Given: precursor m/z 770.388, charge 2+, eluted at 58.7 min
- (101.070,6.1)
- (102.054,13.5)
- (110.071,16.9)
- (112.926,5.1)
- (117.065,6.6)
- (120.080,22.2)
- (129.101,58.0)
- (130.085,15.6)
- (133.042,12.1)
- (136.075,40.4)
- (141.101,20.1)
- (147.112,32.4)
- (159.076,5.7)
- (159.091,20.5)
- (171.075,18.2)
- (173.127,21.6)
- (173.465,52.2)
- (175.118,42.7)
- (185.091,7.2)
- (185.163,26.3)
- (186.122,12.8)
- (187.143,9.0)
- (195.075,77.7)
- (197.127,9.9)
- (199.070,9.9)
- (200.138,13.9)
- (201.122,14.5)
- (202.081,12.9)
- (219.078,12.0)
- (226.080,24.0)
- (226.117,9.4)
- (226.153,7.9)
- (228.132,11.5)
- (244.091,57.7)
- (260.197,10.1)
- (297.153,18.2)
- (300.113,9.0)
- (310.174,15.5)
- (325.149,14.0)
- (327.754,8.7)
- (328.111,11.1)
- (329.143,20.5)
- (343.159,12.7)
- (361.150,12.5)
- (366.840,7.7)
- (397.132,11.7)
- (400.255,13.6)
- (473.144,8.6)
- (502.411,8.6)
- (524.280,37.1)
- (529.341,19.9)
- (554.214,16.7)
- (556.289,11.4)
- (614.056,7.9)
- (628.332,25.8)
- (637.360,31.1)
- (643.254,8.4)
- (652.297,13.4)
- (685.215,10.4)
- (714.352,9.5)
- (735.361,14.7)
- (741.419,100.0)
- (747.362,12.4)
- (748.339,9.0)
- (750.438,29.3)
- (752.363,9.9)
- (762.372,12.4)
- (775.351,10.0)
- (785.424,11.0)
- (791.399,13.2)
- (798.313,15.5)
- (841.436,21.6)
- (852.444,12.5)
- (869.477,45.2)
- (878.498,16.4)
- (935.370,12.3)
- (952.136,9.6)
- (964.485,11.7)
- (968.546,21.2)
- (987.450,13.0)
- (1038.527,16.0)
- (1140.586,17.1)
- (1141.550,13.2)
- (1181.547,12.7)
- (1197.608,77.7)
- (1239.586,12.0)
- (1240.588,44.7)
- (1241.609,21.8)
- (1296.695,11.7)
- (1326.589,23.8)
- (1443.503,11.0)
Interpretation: ENVGGDVQPDQLIR [high, 90%]
Mods: none; Chemical formula: C64H106N20O24; Calculated monoisotopic mass: 1538.7689 Da; Explained intensity: 28%; Bond coverage: 8 of 13; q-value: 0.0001; Order not shown by the fragments: E1-N2, G5-D6, P9-D10, Q11-I13
Annotated peaks: 175.118 y1, 529.341 y4, 741.419 y6, 869.477 y7, 968.546 y8, 1140.586 y10, 1197.608 y11, 244.091 b2, 343.159 b3, 852.444 y7-NH3, 226.080 b2-H2O, 325.149 b3-H2O, 554.214 b6-H2O, 102.054 a1, 329.143 internal-VGGD, 101.070 Q immonium

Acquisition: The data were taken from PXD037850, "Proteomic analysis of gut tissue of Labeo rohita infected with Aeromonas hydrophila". The sample comes from Labeo rohita. Sample conditions: material: intestine tissue; treatment: vehicle (PBS injection); time: 48 hours post infection. Enzyme: trypsin. MS instrument: Orbitrap Fusion | fragmentation: HCD.